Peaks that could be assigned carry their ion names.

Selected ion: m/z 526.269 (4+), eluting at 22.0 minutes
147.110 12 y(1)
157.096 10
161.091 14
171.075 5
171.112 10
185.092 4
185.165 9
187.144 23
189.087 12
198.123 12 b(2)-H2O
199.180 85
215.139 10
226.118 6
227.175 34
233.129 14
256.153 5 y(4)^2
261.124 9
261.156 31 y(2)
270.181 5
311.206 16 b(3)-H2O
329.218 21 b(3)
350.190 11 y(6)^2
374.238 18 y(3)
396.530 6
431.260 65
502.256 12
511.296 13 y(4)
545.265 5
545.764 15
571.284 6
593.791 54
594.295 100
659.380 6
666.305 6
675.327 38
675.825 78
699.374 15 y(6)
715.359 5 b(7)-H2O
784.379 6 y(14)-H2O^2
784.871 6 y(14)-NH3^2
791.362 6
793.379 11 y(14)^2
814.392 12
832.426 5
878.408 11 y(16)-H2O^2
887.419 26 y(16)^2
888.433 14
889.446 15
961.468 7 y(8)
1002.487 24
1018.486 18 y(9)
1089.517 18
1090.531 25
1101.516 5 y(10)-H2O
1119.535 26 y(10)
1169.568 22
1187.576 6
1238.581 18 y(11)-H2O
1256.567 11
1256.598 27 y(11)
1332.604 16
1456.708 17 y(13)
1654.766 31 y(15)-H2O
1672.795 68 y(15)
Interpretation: SKITSESIHTGFDSTHINK
How sure: confident, 99%
Elemental formula: C90H144N26O32
Intensity explained: 35%
Backbone bonds with an ion: 13 of 18
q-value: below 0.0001
Protein's organism: Sordaria macrospora
Order not shown by the fragments: S1-I3, S7-I8, F12-D13, S14-T15

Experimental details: Sample source (organism): Sordaria macrospora. Digestion protease: trypsin.